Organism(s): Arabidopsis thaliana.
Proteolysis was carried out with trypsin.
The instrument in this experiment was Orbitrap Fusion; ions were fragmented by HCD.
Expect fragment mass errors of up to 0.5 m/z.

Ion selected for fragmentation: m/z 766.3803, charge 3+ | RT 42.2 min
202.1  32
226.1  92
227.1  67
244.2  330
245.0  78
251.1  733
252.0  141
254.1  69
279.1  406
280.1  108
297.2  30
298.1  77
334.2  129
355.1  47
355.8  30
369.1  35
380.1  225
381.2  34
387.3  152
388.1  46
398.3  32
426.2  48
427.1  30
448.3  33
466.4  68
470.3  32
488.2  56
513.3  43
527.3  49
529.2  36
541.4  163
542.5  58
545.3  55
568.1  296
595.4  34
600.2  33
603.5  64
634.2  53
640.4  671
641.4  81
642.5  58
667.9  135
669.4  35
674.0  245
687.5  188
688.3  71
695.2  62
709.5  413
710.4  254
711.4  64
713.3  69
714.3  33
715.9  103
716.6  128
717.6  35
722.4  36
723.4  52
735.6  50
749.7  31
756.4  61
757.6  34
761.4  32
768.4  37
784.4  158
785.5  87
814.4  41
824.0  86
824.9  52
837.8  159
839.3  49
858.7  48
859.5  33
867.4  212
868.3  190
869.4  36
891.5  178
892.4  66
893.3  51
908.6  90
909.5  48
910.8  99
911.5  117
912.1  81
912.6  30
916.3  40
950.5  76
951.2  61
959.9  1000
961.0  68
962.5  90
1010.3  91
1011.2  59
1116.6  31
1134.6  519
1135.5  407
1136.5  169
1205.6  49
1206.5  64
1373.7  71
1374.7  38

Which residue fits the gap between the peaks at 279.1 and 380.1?
The distance between the peaks is 101.0, which fits the residue mass of threonine (T), 101.0.

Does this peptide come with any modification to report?
No, nothing to report.

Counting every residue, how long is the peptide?
It contains 23 residues.

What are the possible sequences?
DYTPSSDTGPAAPEAKPAPSLPK
Posterior probability: 0.99

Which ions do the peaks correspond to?
226.1 = y2-H2O, 244.2 = y2, 251.1 = a2, 279.1 = b2, 380.1 = b3, 381.2 = b3 isotope, 541.4 = y5, 542.5 = y5 isotope, 568.1 = y11^2, 603.5 = y12^2, 640.4 = y20^3, 674.0 = y21^3, 687.5 = y14^2, 709.5 = y7, 715.9 = y15^2, 824.0 = y17^2, 837.8 = y8, 867.4 = b8 or y18^2, 891.5 = y9-NH3, 892.4 = y9-NH3 isotope, 908.6 = y9, 909.5 = y9 isotope, 910.8 = y19^2, 959.9 = y20^2, 1010.3 = y21^2, 1134.6 = y11, 1135.5 = y11 isotope, 1205.6 = y12, 1373.7 = y14, 1374.7 = y14 isotope